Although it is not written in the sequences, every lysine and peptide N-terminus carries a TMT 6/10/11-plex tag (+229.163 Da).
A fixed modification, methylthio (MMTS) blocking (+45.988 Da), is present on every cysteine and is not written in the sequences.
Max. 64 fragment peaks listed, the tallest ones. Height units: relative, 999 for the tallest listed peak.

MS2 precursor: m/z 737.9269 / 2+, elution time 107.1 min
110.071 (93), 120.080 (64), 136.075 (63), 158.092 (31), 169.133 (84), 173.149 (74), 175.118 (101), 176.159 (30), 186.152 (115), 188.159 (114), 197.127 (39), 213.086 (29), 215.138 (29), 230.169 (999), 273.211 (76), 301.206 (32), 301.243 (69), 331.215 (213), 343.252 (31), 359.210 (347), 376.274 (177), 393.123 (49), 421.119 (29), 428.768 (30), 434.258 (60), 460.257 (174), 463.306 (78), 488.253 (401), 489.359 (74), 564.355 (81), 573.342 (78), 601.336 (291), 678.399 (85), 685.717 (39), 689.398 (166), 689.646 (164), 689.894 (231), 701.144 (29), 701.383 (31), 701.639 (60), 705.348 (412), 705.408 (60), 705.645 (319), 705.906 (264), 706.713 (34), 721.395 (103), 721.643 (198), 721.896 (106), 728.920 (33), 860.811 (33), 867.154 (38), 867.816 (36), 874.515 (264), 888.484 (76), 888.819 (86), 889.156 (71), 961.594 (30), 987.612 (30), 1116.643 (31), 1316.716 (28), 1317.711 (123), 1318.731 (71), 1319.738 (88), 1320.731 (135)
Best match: EELPVNTSK
Posterior probability: 99%
Modified residues: only the fixed ones | Chemical formula: C59[13C]8H113N13[15N]2O21 | Intensity explained: 43% | Neutral mass: 1473.839 Da | Order not fixed by the main ion series: P4-V5
Labelled peaks:
* 230.169 = tag ion
* 331.215 = a1
* 359.210 = b1
* 376.274 = y1
* 460.257 = a2
* 463.306 = y2
* 488.253 = b2
* 564.355 = y3
* 573.342 = a3
* 601.336 = b3
* 678.399 = y4
* 728.920 = precursor-H2O²⁺
* 874.515 = y6
* 1116.643 = y8

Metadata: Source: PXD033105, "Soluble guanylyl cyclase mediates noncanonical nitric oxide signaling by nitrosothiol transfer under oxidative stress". The study covers Mus musculus and Rattus norvegicus. Cleaved with trypsin. Spectra were acquired on Q Exactive HF.